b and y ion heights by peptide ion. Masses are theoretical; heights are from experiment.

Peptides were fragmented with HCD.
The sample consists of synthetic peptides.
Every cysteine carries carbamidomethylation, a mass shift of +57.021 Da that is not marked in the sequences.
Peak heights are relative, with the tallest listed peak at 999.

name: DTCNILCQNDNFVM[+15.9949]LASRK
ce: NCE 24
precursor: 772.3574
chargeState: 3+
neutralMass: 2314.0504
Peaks
(217.082 50) b2 | (377.113 40) b3 | (491.155 110) b4 | (604.240 200) b5 | (655.830 40) y11++
(717.324 50) b6 | (719.859 90) y12++ | (799.874 450) y13++ | (856.416 999) y14++ | (912.958 180) y15++
(969.980 230) y16++ | (1049.995 120) y17++

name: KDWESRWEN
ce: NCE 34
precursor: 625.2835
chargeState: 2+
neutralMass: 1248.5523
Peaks
(133.061 370) y1 | (244.129 351) b2 | (401.696 37) b6++ | (430.208 92) b3 | (448.183 37) y3
(494.735 55) b7++ | (559.251 388) b4 | (604.284 74) y4 | (691.316 592) y5 | (820.358 481) y6
(1006.438 925) y7 | (1117.506 55) b8 | (1121.465 999) y8

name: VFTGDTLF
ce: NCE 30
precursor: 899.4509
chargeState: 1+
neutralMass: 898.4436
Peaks
(166.086 270) y1 | (247.144 999) b2 | (279.170 290) y2 | (348.192 310) b3 | (520.240 250) b5
(621.288 440) b6 | (734.372 260) b7

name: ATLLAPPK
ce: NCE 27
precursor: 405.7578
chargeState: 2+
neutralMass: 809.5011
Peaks
(147.113 40) y1 | (173.092 250) b2 | (244.166 110) y2 | (263.173 10) y5++ | (286.176 70) b3
(319.715 70) y6++ | (341.218 999) y3 | (370.239 30) y7++ | (399.260 30) b4 | (412.255 579) y4
(470.297 10) b5 | (525.340 450) y5 | (638.424 559) y6 | (739.471 60) y7

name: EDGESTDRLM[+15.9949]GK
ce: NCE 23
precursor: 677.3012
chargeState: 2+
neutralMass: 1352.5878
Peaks
(204.134 120) y2 | (302.098 10) b3 | (351.170 50) y3 | (431.141 60) b4 | (462.234 50) y8++
(464.254 30) y4 | (555.266 999) y10++ | (612.780 160) y11++ | (620.355 190) y5 | (734.247 100) b7
(735.382 30) y6 | (836.429 30) y7 | (923.461 120) y8 | (1003.433 40) b9 | (1109.526 10) y10
(1150.468 80) b10 | (1207.490 30) b11

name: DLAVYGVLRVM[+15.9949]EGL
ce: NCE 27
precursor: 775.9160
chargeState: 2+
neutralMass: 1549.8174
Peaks
(132.102 30) y1 | (189.123 20) y2 | (229.118 270) b2 | (300.155 999) b3 | (318.166 40) y3
(399.224 370) b4 | (465.201 70) y4 | (562.287 60) b5 | (564.270 40) y5 | (576.808 70) y10++
(619.309 60) b6 | (626.342 30) y11++ | (718.377 50) b7 | (720.371 160) y6 | (831.461 20) b8
(833.455 190) y7 | (932.523 70) y8 | (987.562 80) b9 | (989.545 410) y9 | (1086.631 60) b10
(1152.608 500) y10 | (1233.666 50) b11 | (1251.677 70) y11 | (1322.714 20) y12

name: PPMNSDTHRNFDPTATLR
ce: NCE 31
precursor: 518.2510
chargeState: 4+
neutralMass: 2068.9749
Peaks
(175.119 170) y1 | (195.113 20) b2 | (288.203 90) y2 | (326.153 10) b3 | (329.698 270) y6++
(389.251 330) y3 | (433.196 40) b11+++ | (440.196 50) b4 | (460.288 779) y4 | (471.539 949) b12+++
(476.916 30) y12+++ | (503.889 40) b13+++ | (517.767 10) y9++ | (527.228 50) b5 | (561.336 400) y5
(575.757 40) b10++ | (595.817 40) y10++ | (625.964 10) y16+++ | (642.255 280) b6 | (649.291 90) b11++
(658.388 729) y6 | (664.347 50) y11++ | (706.804 999) b12++ | (714.871 50) y12++ | (755.331 40) b13++
(805.854 30) b14++ | (815.900 10) y14++ | (872.922 80) y15++ | (938.442 50) y16++

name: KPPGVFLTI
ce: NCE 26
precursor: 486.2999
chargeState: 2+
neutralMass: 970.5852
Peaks
(132.102 480) y1 | (226.155 90) b2 | (233.150 759) y2 | (313.687 30) b6++ | (346.234 30) y3
(370.229 70) b7++ | (420.753 210) b8++ | (479.298 140) b5 | (493.302 20) y4 | (626.366 280) b6
(739.450 999) b7 | (746.445 70) y7 | (840.498 839) b8 | (843.497 20) y8

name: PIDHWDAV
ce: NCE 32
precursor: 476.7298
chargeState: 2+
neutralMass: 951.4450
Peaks
(118.086 220) y1 | (189.123 120) y2 | (211.144 30) b2 | (232.119 10) b4++ | (325.158 70) b5++
(326.171 60) b3 | (382.672 999) b6++ | (418.190 120) b7++ | (463.230 250) b4 | (490.230 20) y4
(627.289 30) y5 | (649.309 80) b5 | (742.315 50) y6 | (764.336 240) b6 | (835.373 130) b7
(855.400 50) y7

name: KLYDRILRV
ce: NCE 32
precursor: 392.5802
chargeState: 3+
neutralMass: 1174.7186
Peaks
(274.187 20) y2 | (328.732 160) y5++ | (386.245 40) y6++ | (387.271 30) y3 | (467.777 410) y7++
(500.355 60) y4 | (520.277 10) b4 | (524.319 999) y8++

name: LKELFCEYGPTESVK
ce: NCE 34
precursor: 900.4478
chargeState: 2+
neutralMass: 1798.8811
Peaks
(147.113 400) y1 | (242.186 649) b2 | (246.181 120) y2 | (333.213 390) y3 | (371.229 969) b3
(462.256 200) y4 | (484.313 190) b4 | (563.304 70) y5 | (631.381 120) b5 | (660.356 599) y6
(717.378 999) y7 | (791.412 50) b6 | (843.906 130) y14++ | (880.441 569) y8 | (920.455 50) b7
(1009.484 280) y9 | (1083.518 60) b8 | (1140.539 80) b9 | (1169.514 579) y10 | (1316.583 569) y11
(1429.667 290) y12 | (1467.682 20) b12 | (1558.709 260) y13

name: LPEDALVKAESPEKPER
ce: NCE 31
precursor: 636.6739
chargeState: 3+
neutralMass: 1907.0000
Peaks
(175.119 305) y1 | (211.144 250) b2 | (265.158 28) y4++ | (340.187 83) b3 | (378.206 333) y6++
(401.214 416) y3 | (421.722 388) y7++ | (455.214 83) b4 | (486.243 55) y8++ | (521.762 194) y9++
(526.251 388) b5 | (529.309 333) y4 | (577.309 55) b11++ | (585.809 500) y10++ | (635.344 416) y11++
(639.335 83) b6 | (658.352 139) y5 | (691.886 250) y12++ | (727.404 444) y13++ | (738.403 139) b7
(754.404 55) b14++ | (755.405 610) y6 | (784.918 749) y14++ | (842.437 472) y7 | (849.439 999) y15++
(897.965 888) y16++ | (971.479 305) y8 | (1042.516 582) y9 | (1153.610 28) b11 | (1170.611 305) y10
(1269.680 111) y11

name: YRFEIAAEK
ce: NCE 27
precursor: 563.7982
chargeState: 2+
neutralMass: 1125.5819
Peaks
(147.113 629) y1 | (276.155 270) y2 | (320.172 60) b2 | (347.193 210) y3 | (390.706 70) b6++
(418.230 140) y4 | (426.224 50) b7++ | (482.267 20) y8++ | (490.745 30) b8++ | (531.314 110) y5
(596.283 200) b4 | (709.367 230) b5 | (780.404 450) b6 | (807.425 140) y7 | (851.441 819) b7
(980.484 999) b8

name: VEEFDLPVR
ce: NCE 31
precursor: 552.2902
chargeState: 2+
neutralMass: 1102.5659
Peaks
(175.119 120) y1 | (229.118 779) b2 | (274.187 20) y2 | (358.161 180) b3 | (371.240 509) y3
(373.713 20) y6++ | (484.324 529) y4 | (505.229 10) b4 | (599.351 400) y5 | (620.256 20) b5
(746.420 500) y6 | (875.462 999) y7 | (1004.505 250) y8